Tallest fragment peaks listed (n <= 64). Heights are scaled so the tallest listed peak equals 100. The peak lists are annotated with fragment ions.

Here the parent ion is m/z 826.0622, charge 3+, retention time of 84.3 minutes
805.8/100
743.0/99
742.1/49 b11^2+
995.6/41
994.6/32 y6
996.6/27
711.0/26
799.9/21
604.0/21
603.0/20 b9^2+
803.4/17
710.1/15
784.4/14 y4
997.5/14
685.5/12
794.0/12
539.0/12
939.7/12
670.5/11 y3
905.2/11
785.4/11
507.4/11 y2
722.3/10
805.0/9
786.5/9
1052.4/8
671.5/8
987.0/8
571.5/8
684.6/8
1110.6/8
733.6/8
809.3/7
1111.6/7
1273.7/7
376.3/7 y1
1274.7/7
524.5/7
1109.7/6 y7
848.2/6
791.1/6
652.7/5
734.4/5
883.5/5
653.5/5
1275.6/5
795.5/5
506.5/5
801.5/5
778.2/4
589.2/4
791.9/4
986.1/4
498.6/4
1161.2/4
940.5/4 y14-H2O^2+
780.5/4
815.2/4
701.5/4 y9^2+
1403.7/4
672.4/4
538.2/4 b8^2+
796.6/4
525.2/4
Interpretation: [TMT6plex]-AMM[Oxidation]SQSGHEYDPINYMK[TMT6plex], 0.55; else [TMT6plex]-AM[Oxidation]MSQSGHEYDPINYMK[TMT6plex], 0.45
Localization is not certain.

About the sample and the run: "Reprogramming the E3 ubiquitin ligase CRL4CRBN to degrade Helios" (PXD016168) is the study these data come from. The analysed material came from Homo sapiens. The sample: run type: fraction series; strain: Jurkat; material: cells; health: T-cell acute lymphoblastic leukemia cell line; time: 4 hours; tmt channels: vehicle (DMSO) x3, ALV1 1 µM, ALV2 1 µM; fraction: 3. Protease for the digest: trypsin. Mass spectrometer: Orbitrap Fusion Lumos. Fragmentation method: CID. Fragments were measured at unit resolution, so match them within 0.5 m/z.